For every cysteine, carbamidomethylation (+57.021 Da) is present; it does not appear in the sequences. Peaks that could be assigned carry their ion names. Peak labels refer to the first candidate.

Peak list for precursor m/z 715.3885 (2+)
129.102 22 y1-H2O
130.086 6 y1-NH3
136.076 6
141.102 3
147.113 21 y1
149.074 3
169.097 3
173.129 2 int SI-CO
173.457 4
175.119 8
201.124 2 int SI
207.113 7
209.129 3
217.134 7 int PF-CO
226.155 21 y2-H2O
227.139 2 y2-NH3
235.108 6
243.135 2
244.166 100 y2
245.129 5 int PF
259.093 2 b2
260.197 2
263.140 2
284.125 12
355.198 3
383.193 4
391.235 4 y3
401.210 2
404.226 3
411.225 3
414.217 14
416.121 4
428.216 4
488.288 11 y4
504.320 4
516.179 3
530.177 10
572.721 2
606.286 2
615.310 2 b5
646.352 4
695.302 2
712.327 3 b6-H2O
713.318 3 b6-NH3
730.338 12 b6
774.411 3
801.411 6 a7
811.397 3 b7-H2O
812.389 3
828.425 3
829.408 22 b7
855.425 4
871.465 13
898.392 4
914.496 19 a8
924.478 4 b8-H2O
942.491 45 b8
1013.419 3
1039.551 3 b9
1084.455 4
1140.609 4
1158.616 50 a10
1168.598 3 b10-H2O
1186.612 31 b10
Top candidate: EESIRDVIPFPK
Certainty: firm, 99%
Elemental formula: C65H104N16O20 | Calculated mass: 1428.7613 Da | Precursor error: +0.8 ppm | Bonds covered: 8 of 11 | From protein: Aspartate--tRNA ligase (aspS, Q8RGJ4) | Residues: 550-561 | Organism: Fusobacterium nucleatum | Neutral mass: 1428.762 Da

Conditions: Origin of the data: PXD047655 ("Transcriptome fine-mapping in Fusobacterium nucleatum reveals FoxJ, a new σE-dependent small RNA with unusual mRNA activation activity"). The sample was prepared from Fusobacterium nucleatum subsp. nucleatum ATCC 23726. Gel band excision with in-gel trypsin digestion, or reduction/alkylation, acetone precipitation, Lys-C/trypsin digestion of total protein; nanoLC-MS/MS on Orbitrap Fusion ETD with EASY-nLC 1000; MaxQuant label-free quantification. Sample details: strain: ATCC 23726; material: cells; genome: NZ_CP028109.1. Protease: trypsin. Instrument: Orbitrap Fusion (fragmentation by HCD).